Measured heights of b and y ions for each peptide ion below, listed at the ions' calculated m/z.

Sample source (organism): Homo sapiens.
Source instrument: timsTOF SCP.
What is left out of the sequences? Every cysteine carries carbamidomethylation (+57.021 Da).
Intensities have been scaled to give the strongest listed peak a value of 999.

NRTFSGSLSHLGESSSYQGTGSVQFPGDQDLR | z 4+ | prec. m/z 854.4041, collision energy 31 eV
288.203; 708 <y2>
400.698; 917 <y7²⁺>
403.230; 527 <y3>
474.233; 790 <y8²⁺>
538.262; 254 <y9²⁺>
600.810; 645 <b11²⁺>
693.842; 563 <b13²⁺>
710.347; 627 <y13²⁺>
737.358; 218 <b14²⁺>
780.874; 481 <b15²⁺>
800.390; 999 <y7>
824.390; 390 <b16²⁺>
905.921; 173 <b17²⁺>
947.458; 418 <y8>
950.469; 291 <b9>
969.951; 363 <b18²⁺>
1075.517; 245 <y9>
1121.012; 427 <b22²⁺>
1473.708; 218 <b14>

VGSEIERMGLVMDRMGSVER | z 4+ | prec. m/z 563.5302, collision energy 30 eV
244.129; 666 <b3>
417.716; 787 <y7²⁺>
490.262; 434 <y4>
536.776; 232 <b10²⁺>
540.750; 656 <y9²⁺>
547.283; 818 <y5>
646.826; 999 <y11²⁺>
675.337; 777 <y12²⁺>
678.324; 696 <y6>
709.344; 726 <b13²⁺>
740.857; 666 <y13²⁺>

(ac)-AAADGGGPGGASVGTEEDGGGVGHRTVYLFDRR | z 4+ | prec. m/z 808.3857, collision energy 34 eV
256.129; 904 <b3>
331.220; 590 <y2>
371.156; 999 <b4>
428.178; 342 <b5>
485.199; 780 <b6>
535.293; 561 <y8²⁺>
542.221; 457 <b7>
681.873; 447 <y10²⁺>
696.295; 590 <b9>
824.353; 304 <b11>
845.450; 485 <y15²⁺>
967.485; 466 <y17²⁺>
1160.575; 95 <y21²⁺>